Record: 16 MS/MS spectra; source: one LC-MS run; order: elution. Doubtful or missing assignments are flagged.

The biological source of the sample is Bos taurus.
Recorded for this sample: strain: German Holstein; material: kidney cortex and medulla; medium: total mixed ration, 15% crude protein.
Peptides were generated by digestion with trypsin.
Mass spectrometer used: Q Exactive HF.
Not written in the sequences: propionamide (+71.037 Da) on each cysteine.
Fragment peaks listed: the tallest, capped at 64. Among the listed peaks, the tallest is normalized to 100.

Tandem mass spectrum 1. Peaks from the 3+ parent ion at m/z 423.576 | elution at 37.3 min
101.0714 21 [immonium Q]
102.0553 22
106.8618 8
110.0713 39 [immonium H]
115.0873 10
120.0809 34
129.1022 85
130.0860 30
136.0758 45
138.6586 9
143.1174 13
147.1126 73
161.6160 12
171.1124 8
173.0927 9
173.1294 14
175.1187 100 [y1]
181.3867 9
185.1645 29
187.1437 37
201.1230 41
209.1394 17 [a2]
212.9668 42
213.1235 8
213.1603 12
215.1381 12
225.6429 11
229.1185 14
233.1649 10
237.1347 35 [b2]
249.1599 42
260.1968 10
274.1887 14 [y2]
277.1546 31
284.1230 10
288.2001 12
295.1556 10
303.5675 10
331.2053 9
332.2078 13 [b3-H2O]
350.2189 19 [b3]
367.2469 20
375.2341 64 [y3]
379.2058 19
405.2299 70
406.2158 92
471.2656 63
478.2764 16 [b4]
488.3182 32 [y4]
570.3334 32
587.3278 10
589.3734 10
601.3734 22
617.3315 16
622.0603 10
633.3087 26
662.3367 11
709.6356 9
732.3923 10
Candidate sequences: {"HVIQSNTLTVR isolated at M+1": "high, 99%"}
Elemental formula: C54H94N18O17 | Bonds covered: 7 of 10 | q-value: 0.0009

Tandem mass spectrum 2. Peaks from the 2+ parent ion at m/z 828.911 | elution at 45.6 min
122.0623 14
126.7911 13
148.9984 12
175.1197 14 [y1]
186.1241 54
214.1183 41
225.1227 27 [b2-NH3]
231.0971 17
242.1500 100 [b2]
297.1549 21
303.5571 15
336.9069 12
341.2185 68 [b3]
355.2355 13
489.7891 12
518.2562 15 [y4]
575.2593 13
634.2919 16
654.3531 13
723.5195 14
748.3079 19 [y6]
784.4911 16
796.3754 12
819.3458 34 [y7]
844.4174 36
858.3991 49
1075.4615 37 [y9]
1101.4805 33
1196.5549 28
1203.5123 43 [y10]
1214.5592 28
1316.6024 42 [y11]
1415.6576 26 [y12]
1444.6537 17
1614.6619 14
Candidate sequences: {"IQVLQQQADDAEE[+14.0157]R": "low, 45%", "IQVLQQQADDAE[+14.0157]ER": "low, 45%"}

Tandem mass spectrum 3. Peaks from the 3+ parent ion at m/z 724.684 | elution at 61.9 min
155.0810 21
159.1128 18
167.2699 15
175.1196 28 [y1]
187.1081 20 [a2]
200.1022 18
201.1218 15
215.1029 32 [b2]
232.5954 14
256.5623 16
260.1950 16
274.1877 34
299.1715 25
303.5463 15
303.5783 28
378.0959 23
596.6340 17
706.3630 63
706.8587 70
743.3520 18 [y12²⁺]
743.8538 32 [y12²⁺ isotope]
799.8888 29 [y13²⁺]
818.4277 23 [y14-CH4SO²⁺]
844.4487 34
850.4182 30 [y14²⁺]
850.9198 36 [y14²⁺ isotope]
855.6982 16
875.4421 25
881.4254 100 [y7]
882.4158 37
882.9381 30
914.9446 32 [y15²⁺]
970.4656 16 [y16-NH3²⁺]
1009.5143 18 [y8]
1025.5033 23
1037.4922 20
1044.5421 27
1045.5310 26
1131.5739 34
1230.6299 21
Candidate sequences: {"VDQETLTEM[+15.9949]VKPSIDYMR isolated at M+1": "fairly high, 90%"}
Elemental formula: C92H151N23O33S2 | Bonds covered: 8 of 17 | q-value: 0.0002

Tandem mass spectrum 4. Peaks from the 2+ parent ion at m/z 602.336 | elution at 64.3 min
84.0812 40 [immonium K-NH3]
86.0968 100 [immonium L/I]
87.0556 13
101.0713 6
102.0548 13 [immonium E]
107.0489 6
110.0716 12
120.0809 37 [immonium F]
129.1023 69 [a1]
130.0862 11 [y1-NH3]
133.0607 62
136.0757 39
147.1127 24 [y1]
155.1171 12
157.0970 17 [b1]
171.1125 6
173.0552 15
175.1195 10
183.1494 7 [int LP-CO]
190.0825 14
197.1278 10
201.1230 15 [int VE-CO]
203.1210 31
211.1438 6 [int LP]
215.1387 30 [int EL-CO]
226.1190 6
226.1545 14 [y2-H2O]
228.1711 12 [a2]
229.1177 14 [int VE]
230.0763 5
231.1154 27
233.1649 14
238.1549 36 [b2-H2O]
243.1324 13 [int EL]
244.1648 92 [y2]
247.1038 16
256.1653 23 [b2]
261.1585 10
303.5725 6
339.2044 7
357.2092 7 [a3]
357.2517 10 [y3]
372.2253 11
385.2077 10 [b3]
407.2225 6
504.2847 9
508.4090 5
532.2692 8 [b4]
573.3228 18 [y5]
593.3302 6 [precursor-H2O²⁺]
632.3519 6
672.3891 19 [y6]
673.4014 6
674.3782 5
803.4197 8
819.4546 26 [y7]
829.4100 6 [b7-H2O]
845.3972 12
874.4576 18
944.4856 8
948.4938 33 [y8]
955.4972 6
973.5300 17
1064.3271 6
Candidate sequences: {"[+27.9949]-KVEFVSELPK": "medium, 75%", "K[+27.9949]VEFVSELPK": "very low, 15%"}

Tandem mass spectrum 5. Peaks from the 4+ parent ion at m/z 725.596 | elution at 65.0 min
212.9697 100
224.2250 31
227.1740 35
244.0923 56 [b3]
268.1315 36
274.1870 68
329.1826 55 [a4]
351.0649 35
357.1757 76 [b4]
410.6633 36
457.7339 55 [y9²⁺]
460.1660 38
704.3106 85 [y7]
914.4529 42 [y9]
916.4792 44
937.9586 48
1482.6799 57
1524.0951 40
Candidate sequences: {"DAGIQPEEVSYIN[+0.9840]AHATSTPLGDAAENK": "very low, 35%", "DAGIQPEEVSYINAHATSTPLGDAAENK isolated at M+1": "very low, 15%", "DAGIQ[+0.9840]PEEVSYINAHATSTPLGDAAENK": "very low, 10%"}

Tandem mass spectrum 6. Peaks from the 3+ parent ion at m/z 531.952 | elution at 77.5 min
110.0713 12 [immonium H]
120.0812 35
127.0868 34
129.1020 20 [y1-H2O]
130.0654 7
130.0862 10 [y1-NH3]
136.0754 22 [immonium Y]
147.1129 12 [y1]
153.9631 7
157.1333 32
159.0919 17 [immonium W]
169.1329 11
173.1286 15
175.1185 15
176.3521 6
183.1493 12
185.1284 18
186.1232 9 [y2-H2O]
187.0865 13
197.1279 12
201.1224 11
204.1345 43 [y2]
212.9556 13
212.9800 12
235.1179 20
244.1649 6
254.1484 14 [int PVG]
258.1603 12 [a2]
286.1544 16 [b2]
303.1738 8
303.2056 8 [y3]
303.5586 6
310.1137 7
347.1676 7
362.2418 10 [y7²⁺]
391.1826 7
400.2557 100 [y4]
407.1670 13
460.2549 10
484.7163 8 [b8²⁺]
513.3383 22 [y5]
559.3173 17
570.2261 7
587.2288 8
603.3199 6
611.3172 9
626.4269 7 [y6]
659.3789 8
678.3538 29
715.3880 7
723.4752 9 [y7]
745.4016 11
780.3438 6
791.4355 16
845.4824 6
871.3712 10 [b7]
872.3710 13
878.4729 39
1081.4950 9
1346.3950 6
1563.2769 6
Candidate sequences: {"VWPH[+15.9949]GDYPLIPVGK": "low, 40%", "VWP[+15.9949]HGDYPLIPVGK": "very low, 25%", "VW[+15.9949]PHGDYPLIPVGK": "very low, 5%"}

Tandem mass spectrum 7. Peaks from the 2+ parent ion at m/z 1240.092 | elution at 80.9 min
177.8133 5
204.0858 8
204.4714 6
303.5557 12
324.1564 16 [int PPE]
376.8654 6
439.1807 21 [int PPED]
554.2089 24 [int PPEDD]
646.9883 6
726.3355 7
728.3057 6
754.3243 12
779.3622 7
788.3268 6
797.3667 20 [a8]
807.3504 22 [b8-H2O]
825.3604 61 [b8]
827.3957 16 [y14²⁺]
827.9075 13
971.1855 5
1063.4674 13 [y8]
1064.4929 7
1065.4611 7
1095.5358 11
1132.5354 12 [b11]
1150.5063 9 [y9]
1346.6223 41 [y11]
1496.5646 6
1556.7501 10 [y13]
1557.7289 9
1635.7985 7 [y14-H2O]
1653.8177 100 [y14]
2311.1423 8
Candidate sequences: {"APPEDDSLPPIPVSPYEDEPWK isolated at M+1": "low, 60%"}

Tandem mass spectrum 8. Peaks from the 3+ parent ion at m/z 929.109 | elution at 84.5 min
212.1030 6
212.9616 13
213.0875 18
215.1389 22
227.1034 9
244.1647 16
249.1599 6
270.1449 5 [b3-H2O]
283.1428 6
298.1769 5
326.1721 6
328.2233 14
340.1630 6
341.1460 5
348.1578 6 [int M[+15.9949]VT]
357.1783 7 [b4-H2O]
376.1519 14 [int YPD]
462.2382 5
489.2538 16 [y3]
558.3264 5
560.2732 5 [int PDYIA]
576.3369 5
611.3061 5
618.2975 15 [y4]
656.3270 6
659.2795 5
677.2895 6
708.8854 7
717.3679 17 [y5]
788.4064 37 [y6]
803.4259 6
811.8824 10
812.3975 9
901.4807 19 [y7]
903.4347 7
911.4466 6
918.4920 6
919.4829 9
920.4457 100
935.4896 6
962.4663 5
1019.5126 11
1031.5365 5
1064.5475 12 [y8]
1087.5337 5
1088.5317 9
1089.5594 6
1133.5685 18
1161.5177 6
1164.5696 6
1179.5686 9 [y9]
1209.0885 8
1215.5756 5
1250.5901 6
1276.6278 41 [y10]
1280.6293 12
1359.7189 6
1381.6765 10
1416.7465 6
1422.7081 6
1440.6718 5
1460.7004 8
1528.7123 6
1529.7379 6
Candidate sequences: {"STVSLTCM[+15.9949]VTSFYPDYIAVEWQR isolated at M+2": "fairly high, 90%"}
Elemental formula: C125H187N29O39S2 | Bonds covered: 8 of 22 | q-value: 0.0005

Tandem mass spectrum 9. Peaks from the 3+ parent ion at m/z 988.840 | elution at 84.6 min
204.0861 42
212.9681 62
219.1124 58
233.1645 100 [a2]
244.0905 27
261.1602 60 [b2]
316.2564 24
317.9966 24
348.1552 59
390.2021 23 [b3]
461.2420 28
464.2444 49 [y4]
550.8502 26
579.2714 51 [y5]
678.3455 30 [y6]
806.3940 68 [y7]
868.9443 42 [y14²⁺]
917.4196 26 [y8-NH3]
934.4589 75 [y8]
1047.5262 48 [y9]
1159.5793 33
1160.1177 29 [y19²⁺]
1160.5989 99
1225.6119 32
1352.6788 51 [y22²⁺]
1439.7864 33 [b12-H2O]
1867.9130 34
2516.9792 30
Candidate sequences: {"FLEQQNQVLQTKW[+31.9898]ELLQQVDTSTR": "very low, 35%"}

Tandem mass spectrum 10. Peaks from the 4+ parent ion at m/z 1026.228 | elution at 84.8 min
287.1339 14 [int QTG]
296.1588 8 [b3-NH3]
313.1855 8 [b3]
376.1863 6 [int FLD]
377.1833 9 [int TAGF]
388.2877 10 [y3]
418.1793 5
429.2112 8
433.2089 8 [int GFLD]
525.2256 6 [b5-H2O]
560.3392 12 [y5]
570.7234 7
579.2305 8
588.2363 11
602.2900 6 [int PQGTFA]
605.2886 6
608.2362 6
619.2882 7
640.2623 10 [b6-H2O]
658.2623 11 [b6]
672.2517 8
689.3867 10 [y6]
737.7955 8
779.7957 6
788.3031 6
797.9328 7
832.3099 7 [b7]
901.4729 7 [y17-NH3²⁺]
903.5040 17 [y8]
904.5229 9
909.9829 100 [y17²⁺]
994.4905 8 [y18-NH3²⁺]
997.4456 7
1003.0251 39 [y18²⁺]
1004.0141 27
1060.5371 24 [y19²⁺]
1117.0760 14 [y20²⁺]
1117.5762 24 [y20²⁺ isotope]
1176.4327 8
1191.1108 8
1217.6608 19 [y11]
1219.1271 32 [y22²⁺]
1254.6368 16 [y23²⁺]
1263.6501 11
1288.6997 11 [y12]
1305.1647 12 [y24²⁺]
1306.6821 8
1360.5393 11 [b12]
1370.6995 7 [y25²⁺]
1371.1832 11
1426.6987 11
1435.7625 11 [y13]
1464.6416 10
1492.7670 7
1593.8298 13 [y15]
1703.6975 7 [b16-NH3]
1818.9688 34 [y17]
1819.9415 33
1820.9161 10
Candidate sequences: {"QAIDDDCNQTGQMTAGFLDWPQGTFASQVTLEGDKIK isolated at M+2": "medium, 70%", "QAIDDDCN[+0.9840]QTGQMTAGFLDWPQGTFASQVTLEGDKIK isolated at M+1": "very low, 15%"}

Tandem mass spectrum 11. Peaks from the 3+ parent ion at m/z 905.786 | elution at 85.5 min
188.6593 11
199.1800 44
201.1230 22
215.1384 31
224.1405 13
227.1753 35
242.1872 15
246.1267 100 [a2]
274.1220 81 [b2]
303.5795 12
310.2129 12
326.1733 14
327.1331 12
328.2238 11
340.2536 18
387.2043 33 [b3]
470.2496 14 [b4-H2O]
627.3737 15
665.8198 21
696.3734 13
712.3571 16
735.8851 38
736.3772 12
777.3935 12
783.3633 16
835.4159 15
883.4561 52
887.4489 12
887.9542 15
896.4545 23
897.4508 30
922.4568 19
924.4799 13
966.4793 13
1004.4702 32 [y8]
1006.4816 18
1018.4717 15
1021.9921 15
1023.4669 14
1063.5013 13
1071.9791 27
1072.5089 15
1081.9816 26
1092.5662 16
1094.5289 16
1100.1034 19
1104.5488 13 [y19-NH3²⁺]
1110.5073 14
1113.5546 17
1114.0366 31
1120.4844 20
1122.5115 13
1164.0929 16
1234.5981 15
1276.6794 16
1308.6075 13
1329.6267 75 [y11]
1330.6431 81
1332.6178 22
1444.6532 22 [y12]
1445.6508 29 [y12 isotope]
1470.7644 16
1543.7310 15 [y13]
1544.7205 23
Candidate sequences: {"CVLTPSPTWIVDPIDGTCNFVHR isolated at M+3": "fairly high, 90%"}
Elemental formula: C121H186N32O35S2 | Bonds covered: 6 of 22 | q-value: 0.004

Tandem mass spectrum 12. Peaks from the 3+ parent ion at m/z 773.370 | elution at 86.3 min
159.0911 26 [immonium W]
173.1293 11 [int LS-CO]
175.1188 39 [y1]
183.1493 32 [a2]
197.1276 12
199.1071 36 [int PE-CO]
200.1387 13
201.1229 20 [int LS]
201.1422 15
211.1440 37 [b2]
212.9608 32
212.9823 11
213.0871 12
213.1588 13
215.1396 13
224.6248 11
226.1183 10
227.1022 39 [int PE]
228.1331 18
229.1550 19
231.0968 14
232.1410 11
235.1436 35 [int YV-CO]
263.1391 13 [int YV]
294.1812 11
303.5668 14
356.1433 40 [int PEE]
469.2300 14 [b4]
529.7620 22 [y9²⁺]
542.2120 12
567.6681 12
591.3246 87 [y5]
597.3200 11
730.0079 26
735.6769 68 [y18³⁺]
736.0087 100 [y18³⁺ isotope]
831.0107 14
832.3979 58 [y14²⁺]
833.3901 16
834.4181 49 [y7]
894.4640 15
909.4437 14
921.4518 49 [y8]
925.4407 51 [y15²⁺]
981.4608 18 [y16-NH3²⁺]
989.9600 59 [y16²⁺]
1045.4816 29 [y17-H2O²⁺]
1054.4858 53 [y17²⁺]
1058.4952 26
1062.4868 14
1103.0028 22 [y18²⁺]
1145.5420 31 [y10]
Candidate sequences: {"LPEEWSQW[+3.9949]LSHSGWPGYVR": "medium, 80%"}

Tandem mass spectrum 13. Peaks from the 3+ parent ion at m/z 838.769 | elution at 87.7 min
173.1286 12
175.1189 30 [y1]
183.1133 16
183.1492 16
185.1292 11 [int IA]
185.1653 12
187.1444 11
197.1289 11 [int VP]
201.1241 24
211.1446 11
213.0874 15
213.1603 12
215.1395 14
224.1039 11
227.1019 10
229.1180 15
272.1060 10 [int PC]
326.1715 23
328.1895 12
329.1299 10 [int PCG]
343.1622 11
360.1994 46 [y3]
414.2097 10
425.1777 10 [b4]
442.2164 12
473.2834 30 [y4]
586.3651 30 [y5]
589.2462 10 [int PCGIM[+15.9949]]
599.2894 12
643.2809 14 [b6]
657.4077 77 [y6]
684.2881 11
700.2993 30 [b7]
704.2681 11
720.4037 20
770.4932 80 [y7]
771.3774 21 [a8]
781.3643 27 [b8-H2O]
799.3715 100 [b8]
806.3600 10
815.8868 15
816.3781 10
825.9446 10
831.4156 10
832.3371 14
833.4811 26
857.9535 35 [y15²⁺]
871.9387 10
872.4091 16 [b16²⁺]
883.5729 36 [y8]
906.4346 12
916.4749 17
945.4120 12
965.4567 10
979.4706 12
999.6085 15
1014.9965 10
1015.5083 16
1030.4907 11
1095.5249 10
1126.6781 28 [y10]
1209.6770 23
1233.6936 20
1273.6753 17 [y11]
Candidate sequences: {"AEHSFAGVPCGIM[+15.9949]DQLIALLGQR isolated at M+1": "fairly high, 90%"}
Elemental formula: C109H177N31O33S2 | Bonds covered: 13 of 22 | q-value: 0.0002

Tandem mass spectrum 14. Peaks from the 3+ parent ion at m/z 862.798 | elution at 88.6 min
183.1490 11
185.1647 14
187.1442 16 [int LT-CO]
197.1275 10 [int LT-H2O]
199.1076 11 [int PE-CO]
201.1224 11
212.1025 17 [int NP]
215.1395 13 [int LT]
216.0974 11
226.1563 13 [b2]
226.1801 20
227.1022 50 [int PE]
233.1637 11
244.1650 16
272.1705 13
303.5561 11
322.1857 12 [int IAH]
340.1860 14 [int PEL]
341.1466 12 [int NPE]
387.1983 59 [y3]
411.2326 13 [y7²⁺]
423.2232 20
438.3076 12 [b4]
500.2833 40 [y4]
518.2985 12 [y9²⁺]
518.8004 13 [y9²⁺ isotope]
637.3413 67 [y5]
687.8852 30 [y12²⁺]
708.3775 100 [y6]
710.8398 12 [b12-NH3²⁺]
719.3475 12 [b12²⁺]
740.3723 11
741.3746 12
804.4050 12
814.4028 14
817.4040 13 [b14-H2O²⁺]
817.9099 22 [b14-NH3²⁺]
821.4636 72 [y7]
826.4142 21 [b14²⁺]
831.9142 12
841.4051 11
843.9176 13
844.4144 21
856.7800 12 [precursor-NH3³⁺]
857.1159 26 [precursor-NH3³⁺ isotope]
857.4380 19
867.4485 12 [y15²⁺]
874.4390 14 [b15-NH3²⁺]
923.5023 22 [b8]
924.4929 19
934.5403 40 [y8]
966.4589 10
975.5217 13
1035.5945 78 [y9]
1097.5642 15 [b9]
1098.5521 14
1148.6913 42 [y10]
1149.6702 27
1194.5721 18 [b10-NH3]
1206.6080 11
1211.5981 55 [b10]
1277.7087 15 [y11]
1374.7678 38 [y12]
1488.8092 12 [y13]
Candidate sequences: {"KPLVNNWACNPELTLIAHLPDR isolated at M+1": "high, 99%"}
Elemental formula: C116H185N33O32S | Bonds covered: 15 of 21 | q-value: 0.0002

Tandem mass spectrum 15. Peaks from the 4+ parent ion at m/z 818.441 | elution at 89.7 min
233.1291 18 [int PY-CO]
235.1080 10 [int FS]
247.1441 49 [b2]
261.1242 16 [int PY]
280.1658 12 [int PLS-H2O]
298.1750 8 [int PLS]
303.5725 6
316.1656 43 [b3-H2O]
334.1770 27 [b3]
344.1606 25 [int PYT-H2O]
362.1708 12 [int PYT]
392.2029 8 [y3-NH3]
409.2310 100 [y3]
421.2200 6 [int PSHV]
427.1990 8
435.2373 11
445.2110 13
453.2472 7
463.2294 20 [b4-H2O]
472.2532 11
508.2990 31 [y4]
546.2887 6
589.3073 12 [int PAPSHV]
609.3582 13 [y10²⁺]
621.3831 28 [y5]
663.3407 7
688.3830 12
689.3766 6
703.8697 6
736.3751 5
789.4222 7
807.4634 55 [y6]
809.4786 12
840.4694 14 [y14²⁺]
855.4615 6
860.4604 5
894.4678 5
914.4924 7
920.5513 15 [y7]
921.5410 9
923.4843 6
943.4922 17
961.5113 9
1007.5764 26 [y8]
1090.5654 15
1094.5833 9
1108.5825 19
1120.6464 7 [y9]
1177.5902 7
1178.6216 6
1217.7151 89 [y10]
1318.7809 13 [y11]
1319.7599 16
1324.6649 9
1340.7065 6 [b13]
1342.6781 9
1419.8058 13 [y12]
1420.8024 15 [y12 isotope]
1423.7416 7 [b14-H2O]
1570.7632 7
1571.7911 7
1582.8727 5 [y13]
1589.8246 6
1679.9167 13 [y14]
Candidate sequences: {"VFSFPAPSHVVTATFPYTTPLSIWLVPHR isolated at M+3": "high, 99%"}
Elemental formula: C159H231N37O38 | Bonds covered: 15 of 28 | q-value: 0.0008

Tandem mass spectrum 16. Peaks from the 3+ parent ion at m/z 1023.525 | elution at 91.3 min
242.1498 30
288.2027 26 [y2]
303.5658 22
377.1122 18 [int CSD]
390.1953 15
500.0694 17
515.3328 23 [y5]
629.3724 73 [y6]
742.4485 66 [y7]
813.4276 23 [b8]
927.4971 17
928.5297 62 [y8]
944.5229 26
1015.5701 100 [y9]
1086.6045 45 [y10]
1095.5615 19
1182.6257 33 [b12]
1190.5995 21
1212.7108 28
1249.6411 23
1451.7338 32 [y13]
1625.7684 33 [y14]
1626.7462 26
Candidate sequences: {"LGTVEELANLAAFLCSDYASWINGAVIR isolated at M+1": "fairly high, 90%"}
Elemental formula: C138H215N35O42S | Bonds covered: 11 of 27 | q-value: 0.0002